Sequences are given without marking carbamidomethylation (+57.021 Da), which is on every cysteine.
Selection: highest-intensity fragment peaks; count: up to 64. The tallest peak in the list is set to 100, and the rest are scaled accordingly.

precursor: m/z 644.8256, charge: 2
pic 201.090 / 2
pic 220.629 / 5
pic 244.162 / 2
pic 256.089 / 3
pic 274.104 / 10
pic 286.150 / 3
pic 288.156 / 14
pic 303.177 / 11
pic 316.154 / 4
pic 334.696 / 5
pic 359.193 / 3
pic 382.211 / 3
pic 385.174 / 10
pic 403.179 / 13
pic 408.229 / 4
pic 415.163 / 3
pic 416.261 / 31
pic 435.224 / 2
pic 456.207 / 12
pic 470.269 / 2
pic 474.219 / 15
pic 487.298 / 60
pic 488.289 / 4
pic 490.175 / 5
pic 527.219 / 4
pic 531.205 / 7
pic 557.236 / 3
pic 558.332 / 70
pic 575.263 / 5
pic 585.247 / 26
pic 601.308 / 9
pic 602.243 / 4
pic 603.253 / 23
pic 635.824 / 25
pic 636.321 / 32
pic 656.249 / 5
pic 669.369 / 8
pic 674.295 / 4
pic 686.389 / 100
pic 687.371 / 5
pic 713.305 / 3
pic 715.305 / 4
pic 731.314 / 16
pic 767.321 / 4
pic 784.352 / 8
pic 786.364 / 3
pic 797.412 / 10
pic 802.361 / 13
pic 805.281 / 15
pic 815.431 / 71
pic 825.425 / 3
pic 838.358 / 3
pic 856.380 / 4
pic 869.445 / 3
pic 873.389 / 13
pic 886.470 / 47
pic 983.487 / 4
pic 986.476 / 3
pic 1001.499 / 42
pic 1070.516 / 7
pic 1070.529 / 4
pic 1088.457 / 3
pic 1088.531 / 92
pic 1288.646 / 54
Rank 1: SLSDAEQAALQR (0.99)
Mods: none
Chemical formula: C52H89N17O21
Bonds covered: 10 of 11
Protein: Uncharacterized protein (Amuc_0715, B2UQ17)
Position in protein: 143-154
Species: Akkermansia muciniphila
Observed mass: 1287.637 Da
Annotation: internal SDA = 274.10 | y2-NH3 = 286.15 | b3 = 288.16 | y2 = 303.18 | b4-H2O = 385.17 | b4 = 403.18 | y7²⁺ = 408.23 | y3 = 416.26 | y8-NH3²⁺ = 435.22 | b5-H2O = 456.21 | y4-NH3 = 470.27 | b5 = 474.22 | y4 = 487.30 | y5 = 558.33 | a6 = 575.26 | b6-H2O = 585.25 | y11²⁺ = 601.31 | b6 = 603.25 | precursor-H2O²⁺ = 635.82 | precursor-NH3²⁺ = 636.32 | y6-NH3 = 669.37 | y6 = 686.39 | b7-H2O = 713.31 | b7 = 731.31 | b8-H2O = 784.35 | y7-H2O = 797.41 | b8 = 802.36 | y7 = 815.43 | b9-NH3 = 856.38 | y8-NH3 = 869.45 | b9 = 873.39 | y8 = 886.47 | y9-H2O = 983.49 | b10 = 986.48 | y9 = 1001.50 | y10-H2O = 1070.52 | y10 = 1088.53 | precursor = 1288.65

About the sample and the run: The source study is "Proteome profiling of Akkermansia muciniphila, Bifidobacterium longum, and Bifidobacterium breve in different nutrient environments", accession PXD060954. The biological source of the sample is Akkermansia muciniphila ATCC BAA-835. Sample conditions: strain: ATCC BAA-835; treatment: monoculture; medium: BHI base medium; material: cell pellet; time: 24 h. The proteins underwent trypsin digestion. Acquisition instrument: timsTOF Pro.